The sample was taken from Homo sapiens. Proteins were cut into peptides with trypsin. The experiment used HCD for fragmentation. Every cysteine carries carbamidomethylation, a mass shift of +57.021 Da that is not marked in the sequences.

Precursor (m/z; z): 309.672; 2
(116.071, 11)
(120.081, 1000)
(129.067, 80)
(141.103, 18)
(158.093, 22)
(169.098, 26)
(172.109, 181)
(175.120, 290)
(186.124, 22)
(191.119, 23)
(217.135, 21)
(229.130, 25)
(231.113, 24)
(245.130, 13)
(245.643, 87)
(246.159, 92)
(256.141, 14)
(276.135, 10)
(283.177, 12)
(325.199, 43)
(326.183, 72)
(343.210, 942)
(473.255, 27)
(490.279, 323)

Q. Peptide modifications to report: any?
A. No reportable modification.

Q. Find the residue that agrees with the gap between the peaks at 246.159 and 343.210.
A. Spacing 97.051 -> proline (P), residue mass 97.053.

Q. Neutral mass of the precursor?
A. Take the m/z, subtract 1.00728, multiply what remains by 2, and you get 617.329 Da.

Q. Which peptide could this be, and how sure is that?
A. GAFPAR
Probability: 0.95

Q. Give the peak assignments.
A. 175.120 y1 +R, 246.159 y2 +A, 343.210 y3 +P, 490.279 y4 +F, 245.643 y4++, 129.067 b2 +GA, 276.135 b3 +F, 158.093 y1-NH3, 229.130 y2-NH3, 325.199 y3-H2O, 326.183 y3-NH3, 473.255 y4-NH3, 141.103 int(PA-CO), 169.098 int(PA), 217.135 int(FP-CO), 245.130 int(FP), 120.081 imm F

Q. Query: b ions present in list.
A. b2 and b3.

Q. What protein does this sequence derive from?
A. Tyrosine-protein phosphatase non-receptor type 9 (PTPN9, P43378), residues 177 to 182; number of other genes with the same peptide: 1.